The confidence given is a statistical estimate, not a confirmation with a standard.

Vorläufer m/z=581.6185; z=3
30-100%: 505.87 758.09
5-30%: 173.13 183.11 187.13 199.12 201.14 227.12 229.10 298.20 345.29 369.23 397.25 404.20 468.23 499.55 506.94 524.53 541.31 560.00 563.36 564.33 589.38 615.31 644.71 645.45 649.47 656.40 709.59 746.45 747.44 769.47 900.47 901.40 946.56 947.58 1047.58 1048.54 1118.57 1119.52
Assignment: LDPEAVAFMLDHGEAK, probability 0.99
Modified residues: none; Molecular formula: C77H119N19O25S; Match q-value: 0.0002; Observed mass: 1741.834 Da
Peak identities: a2 or y2-NH3 at 201.14, b2 at 229.10, a3 at 298.20, y4 at 404.20, y14+++ at 505.87, y9++ at 524.53, y5 at 541.31, y10++ at 560.00, y6 at 656.40, y13++ at 709.59, y14++ at 758.09, y7 at 769.47, y8 at 900.47, y9 at 1047.58, y9 13C at 1048.54, y10 at 1118.57, y10 13C at 1119.52

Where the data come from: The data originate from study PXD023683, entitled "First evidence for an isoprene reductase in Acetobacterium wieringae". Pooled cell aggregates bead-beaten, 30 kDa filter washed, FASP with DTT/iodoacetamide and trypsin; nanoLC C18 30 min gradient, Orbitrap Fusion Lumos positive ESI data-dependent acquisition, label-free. Sample conditions: organism: enrichment culture (Acetobacterium wieringae and Comamonas sp.); material: cells; medium: H2/bicarbonate minimal medium; treatment: no isoprene; time: 10 days. Proteolysis was carried out with trypsin. Which instrument and fragmentation? Orbitrap Fusion Lumos and HCD. Low-resolution MS/MS; allow 0.5 m/z on fragment masses.